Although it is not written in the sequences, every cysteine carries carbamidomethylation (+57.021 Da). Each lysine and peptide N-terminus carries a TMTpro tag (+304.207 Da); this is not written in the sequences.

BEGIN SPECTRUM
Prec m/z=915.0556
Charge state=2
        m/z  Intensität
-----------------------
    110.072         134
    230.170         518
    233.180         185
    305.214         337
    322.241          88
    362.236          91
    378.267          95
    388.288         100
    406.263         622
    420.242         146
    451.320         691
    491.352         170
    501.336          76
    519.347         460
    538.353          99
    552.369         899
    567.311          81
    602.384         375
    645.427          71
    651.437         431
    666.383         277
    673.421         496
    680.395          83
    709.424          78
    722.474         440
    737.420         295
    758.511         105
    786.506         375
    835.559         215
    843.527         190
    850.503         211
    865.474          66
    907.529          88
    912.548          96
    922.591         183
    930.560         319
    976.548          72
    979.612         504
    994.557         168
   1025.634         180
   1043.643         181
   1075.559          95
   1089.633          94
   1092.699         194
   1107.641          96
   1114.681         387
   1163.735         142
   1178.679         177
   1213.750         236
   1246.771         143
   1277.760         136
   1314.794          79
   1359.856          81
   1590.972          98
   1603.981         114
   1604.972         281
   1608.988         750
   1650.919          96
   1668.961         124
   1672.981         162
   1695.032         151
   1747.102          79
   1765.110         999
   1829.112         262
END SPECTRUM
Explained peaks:
* 451.320 = y1 +K
* 552.369 = y2 +T
* 651.437 = y3 +V
* 722.474 = y4 +A
* 835.559 = y5 +L
* 922.591 = y6 +S
* 979.612 = y7 +G
* 1092.699 = y8 +L
* 1163.735 = y9 +A
* 406.263 = b1 +T
* 519.347 = b2 +L
* 666.383 = b3 +M[+15.9949]
* 737.420 = b4 +A
* 850.503 = b5 +L
* 907.529 = b6 +G
* 994.557 = b7 +S
* 1107.641 = b8 +L
* 1178.679 = b9 +A
* 1246.771 = y10-64
* 1359.856 = y11-64
* 501.336 = b2-18
* 602.384 = b3-64
* 673.421 = b4-64
* 786.506 = b5-64
* 843.527 = b6-64
* 930.560 = b7-64
* 976.548 = b7-18
* 1043.643 = b8-64
* 1089.633 = b8-18
* 1114.681 = b9-64
* 1213.750 = b10-64
* 1314.794 = b11-64
* 378.267 = a1
* 491.352 = a2
* 709.424 = a4
* 1829.112 = prec
* 305.214 = cleaved tag
Likeliest peptide: TLM[+15.9949]ALGSLAVTK
How sure: firm, 99%
Modified residues: oxidation on M3; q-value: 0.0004; Protein: Transgelin (TAGLN, Q01995); Species: Homo sapiens; Order not fixed by the main ion series: none

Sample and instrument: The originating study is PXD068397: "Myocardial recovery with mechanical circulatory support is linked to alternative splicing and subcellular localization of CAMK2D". Sample species: Homo sapiens. The protease used was trypsin. The peptides were measured on Q Exactive HF-X. Peaks come from MaxQuant's processed lists, in which most multiply charged fragments are given as 1+.